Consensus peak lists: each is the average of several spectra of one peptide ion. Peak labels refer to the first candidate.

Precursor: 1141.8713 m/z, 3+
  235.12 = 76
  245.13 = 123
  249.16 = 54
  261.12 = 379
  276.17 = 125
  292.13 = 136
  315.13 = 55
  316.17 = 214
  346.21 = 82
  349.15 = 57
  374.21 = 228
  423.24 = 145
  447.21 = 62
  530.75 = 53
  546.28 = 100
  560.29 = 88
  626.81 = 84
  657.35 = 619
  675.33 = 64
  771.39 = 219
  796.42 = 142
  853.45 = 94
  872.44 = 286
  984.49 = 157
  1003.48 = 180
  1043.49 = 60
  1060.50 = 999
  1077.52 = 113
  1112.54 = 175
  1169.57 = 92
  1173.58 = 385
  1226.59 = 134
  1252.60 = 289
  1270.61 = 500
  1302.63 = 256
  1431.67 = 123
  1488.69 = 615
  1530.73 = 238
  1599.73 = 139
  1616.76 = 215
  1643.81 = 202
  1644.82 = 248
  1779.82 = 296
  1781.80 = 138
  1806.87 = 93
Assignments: {"y(9)": 1060.50, "y(5)": 657.35, "y(13)": 1488.69, "b(12)": 1270.61, "y(10)": 1173.58, "internal PY": 261.12, "b(12)-H2O": 1252.60, "y(7)": 872.44, "y(11)": 1302.63, "b(15) M+1": 1644.82, "b(14)": 1530.73, "internal PYI": 374.21, "y(6)": 771.39, "b(3)": 316.17, "b(15)": 1643.81, "y(8)": 1003.48, "b(10)": 1112.54, "b(9)": 984.49, "y(3)": 423.24, "b(7)": 796.42, "y(14)-H2O": 1599.73, "y(2)": 276.17, "b(2)": 245.13, "y(12)": 1431.67, "b(5)": 546.28, "b(8)": 853.45, "b(16)": 1806.87, "b(11)": 1169.57, "y(4)": 560.29, "b(12)-H2O 2+": 626.81, "internal PH": 235.12, "b(13)-H2O 2+": 675.33, "b(4)": 447.21, "y(9) 2+": 530.75}
Sequence: MLAMVLHGMQGTPYIYQ(+0.98)GEEIGMTNPHFTR
Certainty: near certain, 99%
Chemical formula: C151H231N39O44S4 | Bonds covered: 25 of 29 | Protein's organism: Escherichia coli | Order not fixed by the main ion series: M1-L2, L6-H7, P13-Y14, T29-R30

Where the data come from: The sample analysed here came from Escherichia coli. Fragmentation technique: HCD.